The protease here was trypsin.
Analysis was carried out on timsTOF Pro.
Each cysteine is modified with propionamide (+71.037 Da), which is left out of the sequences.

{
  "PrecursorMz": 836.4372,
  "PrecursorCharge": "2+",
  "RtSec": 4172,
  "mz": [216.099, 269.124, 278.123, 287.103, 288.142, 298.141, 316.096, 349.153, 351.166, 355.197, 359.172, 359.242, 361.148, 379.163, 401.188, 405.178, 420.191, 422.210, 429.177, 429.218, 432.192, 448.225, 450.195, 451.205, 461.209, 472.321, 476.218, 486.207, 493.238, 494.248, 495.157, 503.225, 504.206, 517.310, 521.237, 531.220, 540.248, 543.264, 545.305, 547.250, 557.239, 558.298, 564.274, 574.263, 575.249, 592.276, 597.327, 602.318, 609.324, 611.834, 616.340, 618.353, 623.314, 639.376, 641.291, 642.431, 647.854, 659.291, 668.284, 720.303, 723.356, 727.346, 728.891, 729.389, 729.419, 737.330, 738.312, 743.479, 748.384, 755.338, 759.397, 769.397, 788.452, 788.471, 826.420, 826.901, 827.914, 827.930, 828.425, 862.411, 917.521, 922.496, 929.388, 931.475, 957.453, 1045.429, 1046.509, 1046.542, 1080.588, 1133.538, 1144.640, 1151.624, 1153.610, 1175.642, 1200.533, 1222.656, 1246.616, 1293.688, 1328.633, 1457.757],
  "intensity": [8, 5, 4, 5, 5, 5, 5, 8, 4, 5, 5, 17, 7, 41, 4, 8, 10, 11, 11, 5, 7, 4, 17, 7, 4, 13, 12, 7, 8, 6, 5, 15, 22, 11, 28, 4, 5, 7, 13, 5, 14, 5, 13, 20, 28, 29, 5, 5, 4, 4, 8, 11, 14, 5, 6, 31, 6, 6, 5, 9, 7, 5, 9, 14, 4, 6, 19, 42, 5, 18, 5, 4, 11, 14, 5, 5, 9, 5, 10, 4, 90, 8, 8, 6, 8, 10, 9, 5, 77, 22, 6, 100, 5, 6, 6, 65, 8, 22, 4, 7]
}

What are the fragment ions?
{"y10": 1151.62, "y8": 917.52, "y9": 1080.59, "y11": 1222.66, "y7": 743.48, "b3": 379.16, "y6": 642.43, "b6": 592.28, "b6-NH3": 575.25, "b5": 521.24, "b5-NH3": 504.21, "y12": 1293.69, "b6-H2O": 574.26, "b7-NH3": 738.31, "b7": 755.34, "y3": 359.24, "b4": 450.20, "b5-H2O": 503.23, "y13 2+ M+1": 729.39, "y4": 472.32, "internal NYAA": 420.19, "p-NH3 2+": 827.91, "y13 2+": 728.89, "b2": 216.10, "internal NYA": 349.15, "b8": 929.39, "b4-H2O": 432.19, "b3-H2O": 361.15, "b7-H2O": 737.33, "b11": 1200.53, "a7": 727.35, "a3": 351.17, "y11 2+": 611.83}

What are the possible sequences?
TNYAAAYCTGLLLAR, probability 99%

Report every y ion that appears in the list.
y3, y4, y6, y7, y8, y9, y10, y11, y12 and y13.

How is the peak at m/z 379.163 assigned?
mz=379.163; ion=b3; description=the first 3 residues (TNY), charge 1+